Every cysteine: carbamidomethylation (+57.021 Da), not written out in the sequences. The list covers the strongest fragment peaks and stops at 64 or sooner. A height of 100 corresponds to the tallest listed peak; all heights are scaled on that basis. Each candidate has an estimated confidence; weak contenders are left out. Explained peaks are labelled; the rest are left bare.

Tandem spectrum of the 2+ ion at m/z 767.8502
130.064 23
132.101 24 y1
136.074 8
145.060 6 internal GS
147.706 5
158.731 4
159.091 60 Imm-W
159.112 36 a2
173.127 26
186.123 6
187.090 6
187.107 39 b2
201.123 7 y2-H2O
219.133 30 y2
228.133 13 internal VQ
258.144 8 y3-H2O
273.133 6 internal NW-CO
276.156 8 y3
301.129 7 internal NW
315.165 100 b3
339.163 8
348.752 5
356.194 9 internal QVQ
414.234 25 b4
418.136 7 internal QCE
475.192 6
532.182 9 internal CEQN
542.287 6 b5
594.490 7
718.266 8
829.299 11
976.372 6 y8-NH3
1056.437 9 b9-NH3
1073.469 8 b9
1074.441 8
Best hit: SVQVQCEQNWGSL, probability 99%
Formula: C64H99N19O23S
Theoretical neutral mass: 1533.6882 Da
Bond coverage: 8 of 12
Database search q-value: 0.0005
Stretches of unproven order: S1-V2, C6-N9

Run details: Proteolysis: chymotrypsin. MS instrument: Q Exactive | fragmentation: HCD.